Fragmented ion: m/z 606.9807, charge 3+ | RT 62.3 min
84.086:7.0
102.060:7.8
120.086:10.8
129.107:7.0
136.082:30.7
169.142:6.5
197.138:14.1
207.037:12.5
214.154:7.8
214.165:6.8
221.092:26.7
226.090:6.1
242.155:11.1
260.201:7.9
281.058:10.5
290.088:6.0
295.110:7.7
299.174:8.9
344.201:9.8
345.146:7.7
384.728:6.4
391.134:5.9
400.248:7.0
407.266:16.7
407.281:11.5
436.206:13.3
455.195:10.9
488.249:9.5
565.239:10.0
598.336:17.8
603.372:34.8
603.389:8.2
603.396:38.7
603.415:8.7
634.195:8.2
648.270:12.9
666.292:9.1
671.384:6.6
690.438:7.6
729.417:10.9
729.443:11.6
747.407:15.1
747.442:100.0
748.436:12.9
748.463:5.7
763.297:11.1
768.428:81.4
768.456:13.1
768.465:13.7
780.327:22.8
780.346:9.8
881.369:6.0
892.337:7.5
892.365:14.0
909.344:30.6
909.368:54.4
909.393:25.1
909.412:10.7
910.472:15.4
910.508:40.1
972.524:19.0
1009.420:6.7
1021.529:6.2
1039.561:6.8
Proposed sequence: KFC(+57.02)ETNEYGSPVFLK - 99%
PTMs: carbamidomethylation on C3
Calculated mass: 1817.8658 Da
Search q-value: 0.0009
Assigned peaks:
260.201 y2+
344.201 internal PVF
345.146 internal ETN
391.134 internal C(+57.02)ET
407.266 y3+
436.206 b3+
455.195 b7++
565.239 b4+
603.389 y5+
648.270 b5-H2O+
666.292 b5+
690.438 y6+
729.417 y7-H2O+
747.442 y7+
748.436 y7+ isotope
763.297 b6-NH3+
780.327 b6+
780.346 b13++
892.337 b7-NH3+
909.368 b7+
910.508 y8+
1021.529 y9-H2O+
1039.561 y9+
Probably mixed in: QLGFPGPAVATR/2 at m/z 607.35, with b2+ 242.155, b3+ 299.174, y7+ 671.384, y8+ 768.428, y10+ 972.524

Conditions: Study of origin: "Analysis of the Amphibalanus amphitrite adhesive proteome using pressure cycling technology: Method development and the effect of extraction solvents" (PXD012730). In terms of species, the sample is from Amphibalanus amphitrite. The sample: material: adhesive (gummy glue). Peptides were generated by digestion with trypsin. Instrument for these spectra: TripleTOF 5600.